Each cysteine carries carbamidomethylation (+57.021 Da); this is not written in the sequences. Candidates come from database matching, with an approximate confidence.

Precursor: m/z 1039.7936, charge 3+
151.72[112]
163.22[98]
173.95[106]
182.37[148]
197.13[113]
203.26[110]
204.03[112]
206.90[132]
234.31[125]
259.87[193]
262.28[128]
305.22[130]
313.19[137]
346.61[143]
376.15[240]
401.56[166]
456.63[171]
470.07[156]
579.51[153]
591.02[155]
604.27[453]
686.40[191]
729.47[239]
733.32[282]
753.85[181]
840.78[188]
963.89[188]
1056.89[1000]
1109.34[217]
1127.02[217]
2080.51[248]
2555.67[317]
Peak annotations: int PSK = 313.19; int PDY = 376.15; y6 = 604.27; y7 = 733.32; y18 2+ = 1056.89
Sequence: AAPSKPGLGLLPDYDDEEEEEEEGGGEER (0.60)
Measured neutral mass: 3116.359 Da

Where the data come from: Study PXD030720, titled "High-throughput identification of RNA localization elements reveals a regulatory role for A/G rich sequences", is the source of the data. The sample derives from Mus musculus. Experimental condition: material: RNA pull-down eluate from differentiated neuronal cell lysate; extract: desthiobiotinylated RNA affinity purification. Cleaved with trypsin. Acquisition instrument: Q Exactive HF. Processing: isotope clusters collapsed and converted to charge 1; other peaks left as measured.